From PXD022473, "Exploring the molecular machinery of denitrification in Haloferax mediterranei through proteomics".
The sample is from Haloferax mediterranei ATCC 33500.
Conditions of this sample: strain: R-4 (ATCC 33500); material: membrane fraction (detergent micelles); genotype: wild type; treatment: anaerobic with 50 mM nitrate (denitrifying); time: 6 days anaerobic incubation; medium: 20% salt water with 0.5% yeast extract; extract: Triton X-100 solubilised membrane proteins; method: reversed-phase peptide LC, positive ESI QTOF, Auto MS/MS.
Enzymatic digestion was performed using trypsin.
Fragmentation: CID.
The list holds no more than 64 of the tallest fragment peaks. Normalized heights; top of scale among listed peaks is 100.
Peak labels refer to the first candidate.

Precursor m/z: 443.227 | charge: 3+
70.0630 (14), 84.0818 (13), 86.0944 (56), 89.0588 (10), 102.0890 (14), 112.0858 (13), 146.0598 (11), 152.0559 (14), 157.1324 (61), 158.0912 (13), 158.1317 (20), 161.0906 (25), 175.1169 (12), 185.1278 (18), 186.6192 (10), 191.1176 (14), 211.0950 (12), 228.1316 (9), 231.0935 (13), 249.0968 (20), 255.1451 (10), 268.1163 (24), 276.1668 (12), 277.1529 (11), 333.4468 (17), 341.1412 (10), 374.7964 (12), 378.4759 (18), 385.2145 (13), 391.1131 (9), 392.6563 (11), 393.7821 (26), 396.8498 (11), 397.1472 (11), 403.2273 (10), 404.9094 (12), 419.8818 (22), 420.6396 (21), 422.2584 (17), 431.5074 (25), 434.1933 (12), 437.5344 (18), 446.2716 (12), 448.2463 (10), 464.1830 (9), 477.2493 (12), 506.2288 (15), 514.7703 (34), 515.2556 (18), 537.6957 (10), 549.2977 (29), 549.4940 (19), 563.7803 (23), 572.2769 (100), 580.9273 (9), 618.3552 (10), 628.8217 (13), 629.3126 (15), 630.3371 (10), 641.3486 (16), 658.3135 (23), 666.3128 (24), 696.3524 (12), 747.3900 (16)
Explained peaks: 175.1169 is y1 +R | 276.1668 is y2 +T | 618.3552 is y6 | 747.3900 is y7 +E | 572.2769 is y11^2 | 628.8217 is y12^2 +L | 185.1278 is b2 +AL | 158.0912 is y1-NH3 | 186.6192 is y3-NH3^2 | 477.2493 is y9-H2O^2 | 157.1324 is a2 | 397.1472 is internal-DGSH | 86.0944 is immonium L/I | 112.0858 is immonium R-NH3
Rank 1: ALDGSHEGATLTR - secure
Calculated monoisotopic mass: 1326.6528 Da
Bond coverage: 6 of 12
Precursor neutral mass: 1326.659 Da
Stretches of unproven order: D3-H6, G8-L11